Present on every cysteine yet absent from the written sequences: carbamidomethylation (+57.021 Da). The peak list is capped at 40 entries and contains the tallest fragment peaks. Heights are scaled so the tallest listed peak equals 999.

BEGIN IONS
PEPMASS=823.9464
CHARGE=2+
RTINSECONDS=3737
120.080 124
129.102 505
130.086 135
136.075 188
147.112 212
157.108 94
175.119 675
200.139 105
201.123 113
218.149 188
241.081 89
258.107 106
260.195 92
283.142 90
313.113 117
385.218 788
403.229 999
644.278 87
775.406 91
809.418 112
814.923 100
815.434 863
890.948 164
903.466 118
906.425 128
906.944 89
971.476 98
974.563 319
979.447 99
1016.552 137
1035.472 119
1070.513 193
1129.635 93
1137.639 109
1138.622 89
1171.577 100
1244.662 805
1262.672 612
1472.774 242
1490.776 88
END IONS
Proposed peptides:
#1 RLDYQVQILDVER | very strong
Modified residues: none | Mass error: -0.3 ppm | Explained intensity: 61% | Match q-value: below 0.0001 | From protein: ATP synthase subunit b (100124008, A0A7M6UW33) | Residues whose order the peaks leave open: L2-D3, Y4-V6, V11-E12
Matched peaks: 136.075 Imm-Y, 157.108 y(1)-H2O, 175.119 y(1), 385.218 b(3), 403.229 y(3), 775.406 b(6), 815.434 p-NH3^2, 903.466 b(7), 1016.552 b(8), 1129.635 b(9), 1244.662 b(10), 1262.672 y(10), 1472.774 b(12), 1490.776 y(12)

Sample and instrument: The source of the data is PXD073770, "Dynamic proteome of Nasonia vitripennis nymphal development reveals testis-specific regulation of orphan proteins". The sample derives from Nasonia vitripennis. Digestion protease: trypsin. Mass spectrometer: Q Exactive HF.